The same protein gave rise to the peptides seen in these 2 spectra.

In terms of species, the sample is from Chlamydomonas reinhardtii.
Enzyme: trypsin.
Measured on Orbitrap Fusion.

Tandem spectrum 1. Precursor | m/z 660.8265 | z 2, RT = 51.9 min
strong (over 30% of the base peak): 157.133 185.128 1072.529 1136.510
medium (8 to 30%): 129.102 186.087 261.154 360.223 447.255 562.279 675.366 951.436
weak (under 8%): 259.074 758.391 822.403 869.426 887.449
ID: AIGQEM(ox)LDSVNK (confidence 99%)
Fragment ions: a2 at 157.133, y10 at 1136.510, b2 at 185.128, y10-CH4SO at 1072.529, y4 at 447.255, y5 at 562.279, y6 at 675.366, y1-H2O at 129.102, y2 at 261.154, int(GQ) at 186.087, y8 at 951.436, y3 at 360.223, y8-CH4SO at 887.449, y7 at 822.403

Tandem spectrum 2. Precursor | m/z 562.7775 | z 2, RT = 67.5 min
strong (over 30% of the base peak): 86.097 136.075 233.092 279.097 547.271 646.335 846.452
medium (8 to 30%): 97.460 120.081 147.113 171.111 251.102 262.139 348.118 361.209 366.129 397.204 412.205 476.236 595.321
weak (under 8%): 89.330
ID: YDSLVADVDK (confidence 99%)
Fragment ions: immonium Y at 136.075, immonium L/I at 86.097, b2 at 279.097, y8 at 846.452, y5 at 547.271, y6 at 646.335, a2 at 251.102, b3 at 366.129, y2 at 262.139, y4 at 476.236, b3-H2O at 348.118, y3 at 361.209, int(VA) at 171.111, y1 at 147.113

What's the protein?
BRO1 domain-containing protein (CHLRE_01g004350v5, A0A2K3E4X9).

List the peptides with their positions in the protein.
AIGQEMLDSVNK (294-305), YDSLVADVDK (615-624).

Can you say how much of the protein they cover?
Sequence coverage: 22/893 residues, 2%.